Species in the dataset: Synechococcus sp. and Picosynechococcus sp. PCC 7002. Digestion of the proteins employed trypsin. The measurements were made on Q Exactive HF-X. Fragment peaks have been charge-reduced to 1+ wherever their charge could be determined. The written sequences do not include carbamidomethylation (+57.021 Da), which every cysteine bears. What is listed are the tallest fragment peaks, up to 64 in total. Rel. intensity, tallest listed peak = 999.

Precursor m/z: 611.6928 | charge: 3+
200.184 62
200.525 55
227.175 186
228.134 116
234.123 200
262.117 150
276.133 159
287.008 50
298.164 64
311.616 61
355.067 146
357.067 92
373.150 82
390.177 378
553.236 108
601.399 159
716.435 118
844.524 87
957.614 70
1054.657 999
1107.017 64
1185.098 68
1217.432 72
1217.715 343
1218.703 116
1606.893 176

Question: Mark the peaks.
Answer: 601.399 is y5, 716.435 is y6, 844.524 is y7, 957.614 is y8, 1054.657 is y9, 1217.715 is y10, 1606.893 is y13, 227.175 is b2, 228.134 is IN internal, 234.123 is NF-CO internal, 262.117 is NF internal, 276.133 is FQ internal, 390.177 is NFQ internal, 553.236 is NFQY internal

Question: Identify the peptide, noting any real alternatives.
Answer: IINFQYPLKDILSIR (confidence 99%)

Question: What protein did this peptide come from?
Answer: Photosystem I assembly protein Ycf4 (ycf4, O68611, Picosynechococcus sp.), residues 119 to 133.